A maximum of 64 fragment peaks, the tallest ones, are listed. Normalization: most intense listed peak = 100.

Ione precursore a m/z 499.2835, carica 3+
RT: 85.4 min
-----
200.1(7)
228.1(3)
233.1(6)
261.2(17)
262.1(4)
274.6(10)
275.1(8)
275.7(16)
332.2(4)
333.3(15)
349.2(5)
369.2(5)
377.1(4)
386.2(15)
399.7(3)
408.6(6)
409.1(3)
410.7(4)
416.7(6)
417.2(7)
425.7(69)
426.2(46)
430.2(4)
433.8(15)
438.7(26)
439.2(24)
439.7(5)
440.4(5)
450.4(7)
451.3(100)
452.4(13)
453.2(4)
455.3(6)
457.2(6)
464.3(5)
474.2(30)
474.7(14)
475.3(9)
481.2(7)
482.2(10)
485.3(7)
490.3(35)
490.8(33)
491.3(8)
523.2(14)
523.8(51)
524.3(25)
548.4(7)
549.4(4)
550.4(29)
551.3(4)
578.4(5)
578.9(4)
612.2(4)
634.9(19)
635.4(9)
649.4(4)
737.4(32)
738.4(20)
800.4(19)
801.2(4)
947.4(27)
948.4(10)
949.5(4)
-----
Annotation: no ion series assigned
Best match: no reliable match

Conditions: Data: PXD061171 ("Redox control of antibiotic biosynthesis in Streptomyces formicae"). The specimen is from Streptomyces formicae. Sample details: material: whole-cell biomass; medium: SFM agar; time: 5 days growth. Protein digestion was performed with trypsin. Instrument and fragmentation method: Orbitrap Eclipse, CID. Fragment masses are of low resolution, good to about 0.5 m/z.